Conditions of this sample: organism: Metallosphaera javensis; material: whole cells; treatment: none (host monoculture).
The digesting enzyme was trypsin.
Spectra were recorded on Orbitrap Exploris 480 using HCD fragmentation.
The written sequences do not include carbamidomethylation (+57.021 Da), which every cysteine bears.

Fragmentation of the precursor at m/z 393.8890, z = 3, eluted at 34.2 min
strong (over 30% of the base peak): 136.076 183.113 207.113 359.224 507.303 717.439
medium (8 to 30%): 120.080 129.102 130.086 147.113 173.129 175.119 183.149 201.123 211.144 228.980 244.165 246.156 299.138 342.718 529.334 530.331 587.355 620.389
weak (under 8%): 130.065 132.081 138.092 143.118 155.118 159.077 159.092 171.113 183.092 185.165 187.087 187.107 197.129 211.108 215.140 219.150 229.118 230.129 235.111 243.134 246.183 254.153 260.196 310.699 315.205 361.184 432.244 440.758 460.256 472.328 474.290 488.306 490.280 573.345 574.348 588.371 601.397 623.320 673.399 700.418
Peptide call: EVAYPLGFKR (very strong)
Modifications: none; Elemental formula: C56H86N14O14; Precursor mass error: +0.3 ppm; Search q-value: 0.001; Neutral mass: 1178.645 Da; Residues whose order the peaks leave open: E1-V2, G7-K9
Labelled peaks: 175.119 [y1+ +R], 507.303 [y4+ +GFK], 254.153 [y4++], 620.389 [y5+ +L], 310.699 [y5++], 717.439 [y6+ +P], 359.224 [y6++], 440.758 [y7++ +Y], 229.118 [b2+ +EV], 490.280 [y4-NH3+], 700.418 [y6-NH3+], 432.244 [y7-NH3++], 211.108 [b2-H2O+], 201.123 [a2+], 143.118 [internal VA-CO], 171.113 [internal VA], 183.149 [internal PL-CO], 211.144 [internal PL], 120.080 [Imm-F], 136.076 [Imm-Y]